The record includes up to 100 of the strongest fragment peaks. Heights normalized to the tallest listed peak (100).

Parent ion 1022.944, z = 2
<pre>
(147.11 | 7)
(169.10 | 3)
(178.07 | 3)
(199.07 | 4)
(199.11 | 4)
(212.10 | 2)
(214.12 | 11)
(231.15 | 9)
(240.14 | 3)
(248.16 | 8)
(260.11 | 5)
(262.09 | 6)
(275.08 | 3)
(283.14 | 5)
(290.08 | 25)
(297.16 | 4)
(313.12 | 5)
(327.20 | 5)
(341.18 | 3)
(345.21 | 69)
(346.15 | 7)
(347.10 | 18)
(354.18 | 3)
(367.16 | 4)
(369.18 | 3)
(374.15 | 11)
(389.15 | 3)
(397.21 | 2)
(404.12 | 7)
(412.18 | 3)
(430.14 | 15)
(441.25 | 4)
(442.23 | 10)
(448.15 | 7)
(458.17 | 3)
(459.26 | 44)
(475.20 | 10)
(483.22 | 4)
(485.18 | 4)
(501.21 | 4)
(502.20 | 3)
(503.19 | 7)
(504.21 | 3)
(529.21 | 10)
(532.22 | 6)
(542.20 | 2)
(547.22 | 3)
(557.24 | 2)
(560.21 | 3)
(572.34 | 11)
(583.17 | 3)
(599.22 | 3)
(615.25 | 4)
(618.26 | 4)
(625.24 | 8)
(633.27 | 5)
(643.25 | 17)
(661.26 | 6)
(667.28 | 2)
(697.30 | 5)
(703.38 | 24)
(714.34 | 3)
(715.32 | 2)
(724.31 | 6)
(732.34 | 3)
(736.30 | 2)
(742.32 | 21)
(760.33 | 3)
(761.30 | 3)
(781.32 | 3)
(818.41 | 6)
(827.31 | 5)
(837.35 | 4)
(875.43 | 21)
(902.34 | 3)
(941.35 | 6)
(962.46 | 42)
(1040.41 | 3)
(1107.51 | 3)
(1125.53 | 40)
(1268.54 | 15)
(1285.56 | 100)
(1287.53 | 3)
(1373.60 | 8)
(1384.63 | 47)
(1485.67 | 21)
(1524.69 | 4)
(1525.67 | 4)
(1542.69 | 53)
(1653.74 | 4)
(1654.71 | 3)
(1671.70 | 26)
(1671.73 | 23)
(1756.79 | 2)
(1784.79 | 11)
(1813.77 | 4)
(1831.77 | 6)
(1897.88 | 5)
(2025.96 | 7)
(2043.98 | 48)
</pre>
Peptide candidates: {"GGVC(+57.02)EGTVC(+57.02)YSGDMLNPTK": "near certain"}
Calculated monoisotopic mass: 2043.8700 Da
Intensity explained: 72%
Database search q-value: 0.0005
From protein: Pyruvate carboxylase (SMACR_05967, A0A8S8ZUM7)
Species: Sordaria macrospora
Specificity: one end was not made by the enzyme
Stretches of unproven order: G1-V3
What each peak is: y11 at 1285.56 | y3 at 345.21 | y14 at 1542.69 | y12 at 1384.63 | y4 at 459.26 | y9 at 962.46 | y10 at 1125.53 | int C(+57.02)E at 290.08 | y6 at 703.38 | y15 at 1671.73 | y13 at 1485.67 | y8 at 875.43 | b8-H2O at 742.32 | int C(+57.02)EG at 347.10 | b7-H2O at 643.25 | y11-NH3 at 1268.54 | y5 at 572.34 | b4 at 374.15 | b3 at 214.12 | a5 at 475.20 | y4-NH3 at 442.23 | y2 at 248.16 | a4 at 346.15 | y1 at 147.11 | int C(+57.02)EGT at 448.15 | b5 at 503.19 | b7 at 661.26 | y16 at 1831.77 | a6 at 532.22 | y7 at 818.41 | int C(+57.02)E-CO at 262.09 | int VC(+57.02) at 260.11 | y3-H2O at 327.20 | a7 at 633.27 | int PT at 199.11 | y14-H2O at 1524.69 | y4-H2O at 441.25 | b5-H2O at 485.18 | y15-H2O at 1653.74 | y14-NH3 at 1525.67 | b8 at 760.33 | y15-NH3 at 1654.71 | b9-H2O at 902.34 | y10-H2O at 1107.51 | b6 at 560.21 | a8 at 732.34 | int VC(+57.02)E at 389.15 | b6-H2O at 542.20 | int NP at 212.10

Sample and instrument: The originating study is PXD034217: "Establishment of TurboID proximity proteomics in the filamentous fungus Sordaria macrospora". Sample organism: Sordaria macrospora. Conditions of this sample: material: mycelium; medium: Sordaria Westergaard's medium with 50 nM biotin and 40 mg/L arginine; time: 4 days growth; treatment: biotin boost 10 µM, 30 min; extract: biotin affinity purification (Strep-Tactin). Digested with trypsin. Source instrument: Q Exactive HF. Note that fragments of known charge are reported as if singly charged.